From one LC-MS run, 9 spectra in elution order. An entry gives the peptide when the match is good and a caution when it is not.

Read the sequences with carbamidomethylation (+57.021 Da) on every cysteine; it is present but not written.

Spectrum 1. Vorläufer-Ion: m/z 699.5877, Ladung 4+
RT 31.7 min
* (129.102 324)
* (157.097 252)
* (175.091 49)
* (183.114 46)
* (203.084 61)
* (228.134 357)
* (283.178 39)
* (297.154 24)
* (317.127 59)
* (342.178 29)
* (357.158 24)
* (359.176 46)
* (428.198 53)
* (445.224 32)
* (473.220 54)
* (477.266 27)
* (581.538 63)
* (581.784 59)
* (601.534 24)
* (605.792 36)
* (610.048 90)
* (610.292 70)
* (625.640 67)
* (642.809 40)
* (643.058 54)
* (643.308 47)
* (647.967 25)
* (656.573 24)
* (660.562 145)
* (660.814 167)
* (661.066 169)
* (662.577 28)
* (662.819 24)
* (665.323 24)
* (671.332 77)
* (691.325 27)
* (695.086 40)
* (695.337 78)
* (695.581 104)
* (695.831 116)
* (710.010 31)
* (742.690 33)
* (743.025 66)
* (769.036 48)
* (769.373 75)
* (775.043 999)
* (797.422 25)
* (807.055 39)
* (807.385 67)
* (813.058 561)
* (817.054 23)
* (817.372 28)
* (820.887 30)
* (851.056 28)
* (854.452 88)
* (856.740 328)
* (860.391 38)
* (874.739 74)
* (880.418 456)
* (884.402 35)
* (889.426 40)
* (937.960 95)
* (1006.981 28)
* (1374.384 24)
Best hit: GVAMNPVDHPHGGGNHQHVGHSTTVPR (confidence 90%)
Modifications: none | Observed mass: 2794.322 Da
Peaks accounted for:
* (129.102 324) "a2"
* (157.097 252) "b2"
* (175.091 49) "internal AM-CO"
* (183.114 46) "?"
* (203.084 61) "internal AM"
* (228.134 357) "b3"
* (283.178 39) "?"
* (297.154 24) "?"
* (317.127 59) "internal AMN"
* (342.178 29) "?"
* (357.158 24) "?"
* (359.176 46) "b4"
* (428.198 53) "?"
* (445.224 32) "a5"
* (473.220 54) "b5"
* (477.266 27) "y9^2+"
* (581.538 63) "?"
* (581.784 59) "?"
* (601.534 24) "?"
* (605.792 36) "?"
* (610.048 90) "?"
* (610.292 70) "?"
* (625.640 67) "y18^3+"
* (642.809 40) "y24^4+"
* (643.058 54) "y24^4+ isotope"
* (643.308 47) "y24^4+ 2nd isotope"
* (647.967 25) "b19^3+"
* (656.573 24) "?"
* (660.562 145) "y25^4+"
* (660.814 167) "y25^4+ isotope"
* (661.066 169) "y25^4+ 2nd isotope"
* (662.577 28) "?"
* (662.819 24) "?"
* (665.323 24) "?"
* (671.332 77) "y19^3+"
* (691.325 27) "?"
* (695.086 40) "p-H2O^4+"
* (695.337 78) "p-NH3^4+"
* (695.581 104) "p-NH3^4+ isotope"
* (695.831 116) "p-NH3^4+ 2nd isotope"
* (710.010 31) "?"
* (742.690 33) "y21^3+"
* (743.025 66) "y21^3+ isotope"
* (769.036 48) "?"
* (769.373 75) "?"
* (775.043 999) "y22^3+"
* (797.422 25) "y7"
* (807.055 39) "?"
* (807.385 67) "?"
* (813.058 561) "y23^3+"
* (817.054 23) "?"
* (817.372 28) "?"
* (820.887 30) "?"
* (851.056 28) "?"
* (854.452 88) "y8"
* (856.740 328) "y24^3+"
* (860.391 38) "?"
* (874.739 74) "?"
* (880.418 456) "y25^3+"
* (884.402 35) "?"
* (889.426 40) "y17^2+"
* (937.960 95) "y18^2+"
* (1006.981 28) "?"
* (1374.384 24) "?"

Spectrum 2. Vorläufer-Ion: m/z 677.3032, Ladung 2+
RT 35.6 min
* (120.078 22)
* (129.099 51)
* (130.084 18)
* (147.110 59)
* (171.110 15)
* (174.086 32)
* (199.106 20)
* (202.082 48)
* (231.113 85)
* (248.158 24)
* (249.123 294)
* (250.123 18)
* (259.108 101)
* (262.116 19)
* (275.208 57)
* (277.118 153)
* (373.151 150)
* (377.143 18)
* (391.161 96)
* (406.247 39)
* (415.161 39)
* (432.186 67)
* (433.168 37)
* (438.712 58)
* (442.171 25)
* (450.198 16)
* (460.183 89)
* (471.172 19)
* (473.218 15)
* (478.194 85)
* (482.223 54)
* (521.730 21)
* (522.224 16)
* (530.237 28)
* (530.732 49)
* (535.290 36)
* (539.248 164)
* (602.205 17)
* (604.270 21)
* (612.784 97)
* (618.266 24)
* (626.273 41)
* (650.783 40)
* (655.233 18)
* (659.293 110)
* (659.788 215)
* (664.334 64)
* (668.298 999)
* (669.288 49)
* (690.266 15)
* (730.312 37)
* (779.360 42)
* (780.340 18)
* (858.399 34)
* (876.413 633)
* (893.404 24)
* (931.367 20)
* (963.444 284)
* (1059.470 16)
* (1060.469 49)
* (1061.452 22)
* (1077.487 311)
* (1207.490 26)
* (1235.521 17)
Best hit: EFNSPDEEMKK (confidence 99%)
Modifications: none | Observed mass: 1352.592 Da
Peaks accounted for:
* (120.078 22) "?"
* (129.099 51) "?"
* (130.084 18) "y1-NH3"
* (147.110 59) "y1"
* (171.110 15) "?"
* (174.086 32) "internal NS-CO"
* (199.106 20) "?"
* (202.082 48) "internal NS"
* (231.113 85) "?"
* (248.158 24) "?"
* (249.123 294) "a2"
* (250.123 18) "?"
* (259.108 101) "b2-H2O"
* (262.116 19) "?"
* (275.208 57) "y2"
* (277.118 153) "b2"
* (373.151 150) "b3-H2O"
* (377.143 18) "?"
* (391.161 96) "b3"
* (406.247 39) "y3"
* (415.161 39) "?"
* (432.186 67) "?"
* (433.168 37) "?"
* (438.712 58) "y7^2+"
* (442.171 25) "?"
* (450.198 16) "a4"
* (460.183 89) "b4-H2O"
* (471.172 19) "internal PDEE"
* (473.218 15) "y8-H2O^2+"
* (478.194 85) "b4"
* (482.223 54) "y8^2+"
* (521.730 21) "?"
* (522.224 16) "?"
* (530.237 28) "y9-H2O^2+"
* (530.732 49) "y9-NH3^2+"
* (535.290 36) "y4"
* (539.248 164) "y9^2+"
* (602.205 17) "?"
* (604.270 21) "y10-NH3^2+"
* (612.784 97) "y10^2+"
* (618.266 24) "?"
* (626.273 41) "?"
* (650.783 40) "?"
* (655.233 18) "?"
* (659.293 110) "?"
* (659.788 215) "?"
* (664.334 64) "y5"
* (668.298 999) "p-H2O^2+"
* (669.288 49) "?"
* (690.266 15) "b6"
* (730.312 37) "internal PDEEMK"
* (779.360 42) "y6"
* (780.340 18) "?"
* (858.399 34) "y7-H2O"
* (876.413 633) "y7"
* (893.404 24) "?"
* (931.367 20) "?"
* (963.444 284) "y8"
* (1059.470 16) "y9-H2O"
* (1060.469 49) "y9-NH3"
* (1061.452 22) "?"
* (1077.487 311) "y9"
* (1207.490 26) "b10"
* (1235.521 17) "?"

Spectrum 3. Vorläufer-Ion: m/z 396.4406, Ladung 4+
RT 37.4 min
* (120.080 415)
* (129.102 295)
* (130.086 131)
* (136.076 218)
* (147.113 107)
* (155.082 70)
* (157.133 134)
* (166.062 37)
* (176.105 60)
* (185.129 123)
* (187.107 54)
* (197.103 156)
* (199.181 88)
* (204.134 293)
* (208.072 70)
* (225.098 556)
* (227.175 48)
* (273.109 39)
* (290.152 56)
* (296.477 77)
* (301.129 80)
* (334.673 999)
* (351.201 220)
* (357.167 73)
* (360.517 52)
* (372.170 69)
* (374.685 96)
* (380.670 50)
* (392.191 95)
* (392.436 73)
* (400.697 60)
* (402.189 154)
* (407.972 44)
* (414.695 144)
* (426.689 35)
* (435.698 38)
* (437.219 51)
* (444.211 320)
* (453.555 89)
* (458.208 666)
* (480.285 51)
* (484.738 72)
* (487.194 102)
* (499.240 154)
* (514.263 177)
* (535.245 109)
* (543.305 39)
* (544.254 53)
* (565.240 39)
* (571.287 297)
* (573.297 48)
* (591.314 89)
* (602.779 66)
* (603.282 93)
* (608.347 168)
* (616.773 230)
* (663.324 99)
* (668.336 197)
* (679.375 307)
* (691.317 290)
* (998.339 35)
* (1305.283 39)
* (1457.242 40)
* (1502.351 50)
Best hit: SHFDKYHPGYFGK (confidence 99%)
Modifications: none | Observed mass: 1581.733 Da
Peaks accounted for:
* (120.080 415) "imm(F)"
* (129.102 295) "y1-H2O"
* (130.086 131) "y1-NH3"
* (136.076 218) "imm(Y)"
* (147.113 107) "y1"
* (155.082 70) "internal PG"
* (157.133 134) "?"
* (166.062 37) "?"
* (176.105 60) "y3^2+"
* (185.129 123) "?"
* (187.107 54) "y2-NH3"
* (197.103 156) "a2"
* (199.181 88) "?"
* (204.134 293) "y2"
* (208.072 70) "?"
* (225.098 556) "b2"
* (227.175 48) "?"
* (273.109 39) "?"
* (290.152 56) "?"
* (296.477 77) "?"
* (301.129 80) "internal YH"
* (334.673 999) "y6^2+"
* (351.201 220) "y3"
* (357.167 73) "b9^3+"
* (360.517 52) "?"
* (372.170 69) "b3"
* (374.685 96) "y12^4+"
* (380.670 50) "b6-H2O^2+"
* (392.191 95) "p-NH3^4+"
* (392.436 73) "?"
* (400.697 60) "?"
* (402.189 154) "?"
* (407.972 44) "?"
* (414.695 144) "?"
* (426.689 35) "?"
* (435.698 38) "?"
* (437.219 51) "?"
* (444.211 320) "?"
* (453.555 89) "y11^3+"
* (458.208 666) "b7^2+"
* (480.285 51) "?"
* (484.738 72) "y8^2+"
* (487.194 102) "b4"
* (499.240 154) "y12^3+"
* (514.263 177) "y4"
* (535.245 109) "b9^2+"
* (543.305 39) "?"
* (544.254 53) "internal DKYH"
* (565.240 39) "?"
* (571.287 297) "y5"
* (573.297 48) "?"
* (591.314 89) "?"
* (602.779 66) "?"
* (603.282 93) "?"
* (608.347 168) "?"
* (616.773 230) "b10^2+"
* (663.324 99) "?"
* (668.336 197) "y6"
* (679.375 307) "?"
* (691.317 290) "?"
* (998.339 35) "?"
* (1305.283 39) "?"
* (1457.242 40) "?"
* (1502.351 50) "?"

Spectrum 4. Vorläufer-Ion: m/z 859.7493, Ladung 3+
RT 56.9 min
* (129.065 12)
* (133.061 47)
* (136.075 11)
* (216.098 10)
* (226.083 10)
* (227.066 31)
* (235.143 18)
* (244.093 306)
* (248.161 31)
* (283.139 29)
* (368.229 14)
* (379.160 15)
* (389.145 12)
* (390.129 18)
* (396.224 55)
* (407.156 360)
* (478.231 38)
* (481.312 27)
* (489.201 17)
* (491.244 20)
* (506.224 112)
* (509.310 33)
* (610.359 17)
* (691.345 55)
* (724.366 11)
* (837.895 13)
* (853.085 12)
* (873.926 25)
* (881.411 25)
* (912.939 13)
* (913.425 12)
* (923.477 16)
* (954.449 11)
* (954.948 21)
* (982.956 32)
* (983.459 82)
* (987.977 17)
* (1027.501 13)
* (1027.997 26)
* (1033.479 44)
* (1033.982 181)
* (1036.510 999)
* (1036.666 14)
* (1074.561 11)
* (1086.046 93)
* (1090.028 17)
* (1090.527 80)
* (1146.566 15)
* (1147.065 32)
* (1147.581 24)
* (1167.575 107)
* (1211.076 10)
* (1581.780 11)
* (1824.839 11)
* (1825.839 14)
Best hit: DQYVPEVSELEVDRVNVDQDTK (confidence 90%)
Modifications: none | Observed mass: 2576.226 Da
Peaks accounted for:
* (129.065 12) "?"
* (133.061 47) "?"
* (136.075 11) "imm(Y)"
* (216.098 10) "a2"
* (226.083 10) "b2-H2O"
* (227.066 31) "b2-NH3"
* (235.143 18) "?"
* (244.093 306) "b2"
* (248.161 31) "y2"
* (283.139 29) "?"
* (368.229 14) "?"
* (379.160 15) "a3"
* (389.145 12) "b3-H2O"
* (390.129 18) "b3-NH3"
* (396.224 55) "?"
* (407.156 360) "b3"
* (478.231 38) "a4"
* (481.312 27) "?"
* (489.201 17) "b4-NH3"
* (491.244 20) "y4"
* (506.224 112) "b4"
* (509.310 33) "?"
* (610.359 17) "?"
* (691.345 55) "?"
* (724.366 11) "y19^3+"
* (837.895 13) "?"
* (853.085 12) "?"
* (873.926 25) "y15^2+"
* (881.411 25) "?"
* (912.939 13) "?"
* (913.425 12) "?"
* (923.477 16) "?"
* (954.449 11) "?"
* (954.948 21) "?"
* (982.956 32) "?"
* (983.459 82) "?"
* (987.977 17) "y17^2+"
* (1027.501 13) "y18-H2O^2+"
* (1027.997 26) "y18-NH3^2+"
* (1033.479 44) "?"
* (1033.982 181) "?"
* (1036.510 999) "y18^2+"
* (1036.666 14) "?"
* (1074.561 11) "y9"
* (1086.046 93) "y19^2+"
* (1090.028 17) "?"
* (1090.527 80) "?"
* (1146.566 15) "?"
* (1147.065 32) "?"
* (1147.581 24) "?"
* (1167.575 107) "y20^2+"
* (1211.076 10) "?"
* (1581.780 11) "?"
* (1824.839 11) "?"
* (1825.839 14) "?"
Likely also present: GPQLITGFSAEEGVHYQNETIQR [z=3] - 283.139 b3 | 396.224 b4 | 509.310 b5 | 610.359 b6

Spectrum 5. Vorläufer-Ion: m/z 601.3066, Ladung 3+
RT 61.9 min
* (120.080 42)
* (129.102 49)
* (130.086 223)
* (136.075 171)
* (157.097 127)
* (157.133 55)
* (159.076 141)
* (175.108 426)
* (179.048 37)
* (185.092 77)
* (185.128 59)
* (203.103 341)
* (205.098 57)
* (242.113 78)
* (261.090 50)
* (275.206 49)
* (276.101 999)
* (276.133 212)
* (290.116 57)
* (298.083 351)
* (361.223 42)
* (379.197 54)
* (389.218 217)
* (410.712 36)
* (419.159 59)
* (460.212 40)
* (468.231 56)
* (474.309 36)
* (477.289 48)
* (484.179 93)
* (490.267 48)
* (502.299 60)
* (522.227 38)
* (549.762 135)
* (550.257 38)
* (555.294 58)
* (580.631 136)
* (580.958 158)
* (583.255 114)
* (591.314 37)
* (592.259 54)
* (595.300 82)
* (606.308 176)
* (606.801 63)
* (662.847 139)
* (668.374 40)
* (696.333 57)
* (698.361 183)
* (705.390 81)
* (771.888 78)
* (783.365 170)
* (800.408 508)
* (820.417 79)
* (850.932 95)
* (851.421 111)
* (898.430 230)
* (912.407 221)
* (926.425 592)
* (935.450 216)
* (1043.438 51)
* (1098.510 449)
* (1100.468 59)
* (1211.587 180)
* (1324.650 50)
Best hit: TTGFALIYDDVEAMKK (confidence 99%)
Modifications: none | Observed mass: 1800.898 Da
Peaks accounted for:
* (120.080 42) "imm(F)"
* (129.102 49) "y1-H2O"
* (130.086 223) "y1-NH3"
* (136.075 171) "imm(Y)"
* (157.097 127) "?"
* (157.133 55) "internal AL-CO"
* (159.076 141) "internal TG"
* (175.108 426) "a2"
* (179.048 37) "?"
* (185.092 77) "b2-H2O"
* (185.128 59) "internal AL"
* (203.103 341) "b2"
* (205.098 57) "internal GF"
* (242.113 78) "b3-H2O"
* (261.090 50) "?"
* (275.206 49) "y2"
* (276.101 999) "?"
* (276.133 212) "internal GFA"
* (290.116 57) "?"
* (298.083 351) "?"
* (361.223 42) "?"
* (379.197 54) "?"
* (389.218 217) "y3-NH3"
* (410.712 36) "y7^2+"
* (419.159 59) "?"
* (460.212 40) "b5-H2O"
* (468.231 56) "y8^2+"
* (474.309 36) "?"
* (477.289 48) "y4"
* (484.179 93) "?"
* (490.267 48) "?"
* (502.299 60) "?"
* (522.227 38) "?"
* (549.762 135) "y9^2+"
* (550.257 38) "?"
* (555.294 58) "?"
* (580.631 136) "?"
* (580.958 158) "?"
* (583.255 114) "?"
* (591.314 37) "b6"
* (592.259 54) "?"
* (595.300 82) "p-H2O^3+"
* (606.308 176) "y10^2+"
* (606.801 63) "?"
* (662.847 139) "y11^2+"
* (668.374 40) "?"
* (696.333 57) "?"
* (698.361 183) "y12^2+"
* (705.390 81) "y6"
* (771.888 78) "y13^2+"
* (783.365 170) "?"
* (800.408 508) "y14^2+"
* (820.417 79) "y7"
* (850.932 95) "y15^2+"
* (851.421 111) "?"
* (898.430 230) "?"
* (912.407 221) "?"
* (926.425 592) "?"
* (935.450 216) "y8"
* (1043.438 51) "?"
* (1098.510 449) "y9"
* (1100.468 59) "?"
* (1211.587 180) "y10"
* (1324.650 50) "?"

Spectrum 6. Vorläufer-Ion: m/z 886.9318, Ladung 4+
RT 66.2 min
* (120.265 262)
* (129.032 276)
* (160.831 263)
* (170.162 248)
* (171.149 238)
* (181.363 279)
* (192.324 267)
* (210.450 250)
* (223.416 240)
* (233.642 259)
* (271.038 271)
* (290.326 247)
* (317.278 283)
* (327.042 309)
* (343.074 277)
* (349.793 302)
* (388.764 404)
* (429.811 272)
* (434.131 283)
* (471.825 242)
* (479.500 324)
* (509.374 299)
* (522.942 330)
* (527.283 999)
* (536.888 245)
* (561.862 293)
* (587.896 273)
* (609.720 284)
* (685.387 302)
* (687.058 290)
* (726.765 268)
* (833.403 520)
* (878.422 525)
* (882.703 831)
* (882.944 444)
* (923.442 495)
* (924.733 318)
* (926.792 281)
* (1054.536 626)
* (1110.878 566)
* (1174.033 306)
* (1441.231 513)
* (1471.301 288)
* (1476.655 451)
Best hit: VVPEFLIQGGDPTGTGMGGESIYGEPFAVETHPR (confidence 60%)
Observed mass: 3543.698 Da
Peaks accounted for:
* (120.265 262) "?"
* (129.032 276) "?"
* (160.831 263) "?"
* (170.162 248) "?"
* (171.149 238) "a2"
* (181.363 279) "?"
* (192.324 267) "?"
* (210.450 250) "?"
* (223.416 240) "?"
* (233.642 259) "?"
* (271.038 271) "?"
* (290.326 247) "?"
* (317.278 283) "?"
* (327.042 309) "?"
* (343.074 277) "?"
* (349.793 302) "?"
* (388.764 404) "?"
* (429.811 272) "?"
* (434.131 283) "?"
* (471.825 242) "?"
* (479.500 324) "?"
* (509.374 299) "?"
* (522.942 330) "?"
* (527.283 999) "y9^2+"
* (536.888 245) "?"
* (561.862 293) "?"
* (587.896 273) "?"
* (609.720 284) "?"
* (685.387 302) "b6"
* (687.058 290) "?"
* (726.765 268) "?"
* (833.403 520) "?"
* (878.422 525) "?"
* (882.703 831) "?"
* (882.944 444) "?"
* (923.442 495) "y17^2+"
* (924.733 318) "?"
* (926.792 281) "?"
* (1054.536 626) "?"
* (1110.878 566) "?"
* (1174.033 306) "?"
* (1441.231 513) "?"
* (1471.301 288) "?"
* (1476.655 451) "?"

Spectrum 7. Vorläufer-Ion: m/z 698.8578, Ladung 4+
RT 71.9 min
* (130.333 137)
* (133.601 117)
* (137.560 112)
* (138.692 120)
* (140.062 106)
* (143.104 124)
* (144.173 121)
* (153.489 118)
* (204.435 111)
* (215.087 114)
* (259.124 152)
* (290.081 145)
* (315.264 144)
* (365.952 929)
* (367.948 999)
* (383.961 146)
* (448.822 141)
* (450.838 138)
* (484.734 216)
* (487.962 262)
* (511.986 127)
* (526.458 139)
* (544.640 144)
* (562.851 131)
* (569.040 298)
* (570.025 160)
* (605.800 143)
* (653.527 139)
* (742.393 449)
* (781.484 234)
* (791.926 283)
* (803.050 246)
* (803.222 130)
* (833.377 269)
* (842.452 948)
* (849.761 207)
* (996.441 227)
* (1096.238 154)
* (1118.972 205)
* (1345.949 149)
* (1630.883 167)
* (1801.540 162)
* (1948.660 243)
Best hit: VFDKDGNGYITVEELTHVLTSLGER (confidence 60%)
Observed mass: 2791.402 Da
Peaks accounted for:
* (130.333 137) "?"
* (133.601 117) "?"
* (137.560 112) "?"
* (138.692 120) "?"
* (140.062 106) "?"
* (143.104 124) "?"
* (144.173 121) "?"
* (153.489 118) "?"
* (204.435 111) "?"
* (215.087 114) "?"
* (259.124 152) "?"
* (290.081 145) "?"
* (315.264 144) "?"
* (365.952 929) "?"
* (367.948 999) "?"
* (383.961 146) "?"
* (448.822 141) "?"
* (450.838 138) "?"
* (484.734 216) "?"
* (487.962 262) "?"
* (511.986 127) "?"
* (526.458 139) "?"
* (544.640 144) "?"
* (562.851 131) "?"
* (569.040 298) "?"
* (570.025 160) "?"
* (605.800 143) "b11^2+"
* (653.527 139) "?"
* (742.393 449) "y13^2+"
* (781.484 234) "?"
* (791.926 283) "y14^2+"
* (803.050 246) "?"
* (803.222 130) "?"
* (833.377 269) "b8"
* (842.452 948) "y15^2+"
* (849.761 207) "?"
* (996.441 227) "b9"
* (1096.238 154) "?"
* (1118.972 205) "?"
* (1345.949 149) "?"
* (1630.883 167) "?"
* (1801.540 162) "?"
* (1948.660 243) "?"

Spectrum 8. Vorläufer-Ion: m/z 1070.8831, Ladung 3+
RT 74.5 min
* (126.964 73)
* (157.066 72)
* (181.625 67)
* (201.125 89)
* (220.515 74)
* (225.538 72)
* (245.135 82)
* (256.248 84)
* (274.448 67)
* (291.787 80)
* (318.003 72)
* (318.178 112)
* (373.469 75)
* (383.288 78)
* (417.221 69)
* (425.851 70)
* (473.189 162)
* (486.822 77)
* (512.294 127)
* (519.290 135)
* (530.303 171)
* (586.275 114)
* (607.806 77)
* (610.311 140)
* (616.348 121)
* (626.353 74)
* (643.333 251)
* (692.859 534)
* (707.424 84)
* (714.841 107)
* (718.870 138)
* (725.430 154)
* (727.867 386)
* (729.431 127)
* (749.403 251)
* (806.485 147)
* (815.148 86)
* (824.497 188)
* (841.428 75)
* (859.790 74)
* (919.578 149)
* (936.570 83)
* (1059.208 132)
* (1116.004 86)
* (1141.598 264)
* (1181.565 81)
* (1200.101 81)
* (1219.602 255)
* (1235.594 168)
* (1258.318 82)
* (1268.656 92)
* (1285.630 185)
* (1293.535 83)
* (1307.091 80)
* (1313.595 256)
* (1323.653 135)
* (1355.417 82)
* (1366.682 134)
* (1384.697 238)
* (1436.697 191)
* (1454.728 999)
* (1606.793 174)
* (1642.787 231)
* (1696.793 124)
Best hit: MLATLQGVDAVDAVLASTPDTPSPMIAINGNK (confidence 90%)
Modifications: none | Observed mass: 3209.627 Da
Peaks accounted for:
* (126.964 73) "?"
* (157.066 72) "?"
* (181.625 67) "?"
* (201.125 89) "?"
* (220.515 74) "?"
* (225.538 72) "?"
* (245.135 82) "b2"
* (256.248 84) "?"
* (274.448 67) "?"
* (291.787 80) "?"
* (318.003 72) "?"
* (318.178 112) "y3"
* (373.469 75) "?"
* (383.288 78) "?"
* (417.221 69) "b4"
* (425.851 70) "?"
* (473.189 162) "?"
* (486.822 77) "?"
* (512.294 127) "b5-H2O"
* (519.290 135) "?"
* (530.303 171) "b5"
* (586.275 114) "?"
* (607.806 77) "?"
* (610.311 140) "?"
* (616.348 121) "y6"
* (626.353 74) "?"
* (643.333 251) "?"
* (692.859 534) "?"
* (707.424 84) "?"
* (714.841 107) "?"
* (718.870 138) "y14-H2O^2+"
* (725.430 154) "?"
* (727.867 386) "y14^2+"
* (729.431 127) "y7"
* (749.403 251) "?"
* (806.485 147) "?"
* (815.148 86) "?"
* (824.497 188) "?"
* (841.428 75) "?"
* (859.790 74) "?"
* (919.578 149) "?"
* (936.570 83) "?"
* (1059.208 132) "?"
* (1116.004 86) "?"
* (1141.598 264) "y11"
* (1181.565 81) "?"
* (1200.101 81) "?"
* (1219.602 255) "?"
* (1235.594 168) "?"
* (1258.318 82) "?"
* (1268.656 92) "y26-NH3^2+"
* (1285.630 185) "b13"
* (1293.535 83) "?"
* (1307.091 80) "?"
* (1313.595 256) "?"
* (1323.653 135) "?"
* (1355.417 82) "?"
* (1366.682 134) "b14-H2O"
* (1384.697 238) "b14"
* (1436.697 191) "y14-H2O"
* (1454.728 999) "y14"
* (1606.793 174) "?"
* (1642.787 231) "y16"
* (1696.793 124) "y17-NH3"

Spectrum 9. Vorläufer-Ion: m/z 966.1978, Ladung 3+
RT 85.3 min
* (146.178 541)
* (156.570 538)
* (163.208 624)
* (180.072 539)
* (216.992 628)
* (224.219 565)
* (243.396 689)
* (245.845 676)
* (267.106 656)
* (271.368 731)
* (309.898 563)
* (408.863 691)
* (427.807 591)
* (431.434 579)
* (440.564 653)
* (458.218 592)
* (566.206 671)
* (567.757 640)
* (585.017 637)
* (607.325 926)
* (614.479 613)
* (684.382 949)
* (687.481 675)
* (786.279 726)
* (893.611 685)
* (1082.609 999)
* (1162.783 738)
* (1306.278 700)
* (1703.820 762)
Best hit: TQDLLLLDVAPLSMGIETAGGVMTPLIK (confidence 60%)
Observed mass: 2895.572 Da
Peaks accounted for:
* (146.178 541) "?"
* (156.570 538) "?"
* (163.208 624) "?"
* (180.072 539) "?"
* (216.992 628) "?"
* (224.219 565) "?"
* (243.396 689) "?"
* (245.845 676) "?"
* (267.106 656) "?"
* (271.368 731) "?"
* (309.898 563) "?"
* (408.863 691) "?"
* (427.807 591) "?"
* (431.434 579) "?"
* (440.564 653) "?"
* (458.218 592) "b4"
* (566.206 671) "?"
* (567.757 640) "?"
* (585.017 637) "?"
* (607.325 926) "?"
* (614.479 613) "?"
* (684.382 949) "b6"
* (687.481 675) "?"
* (786.279 726) "?"
* (893.611 685) "?"
* (1082.609 999) "b10"
* (1162.783 738) "?"
* (1306.278 700) "?"
* (1703.820 762) "?"

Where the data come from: The material is from Schizosaccharomyces pombe. Proteolysis: trypsin. The fragmentation method was HCD, and the measurements were made on LTQ Orbitrap Elite.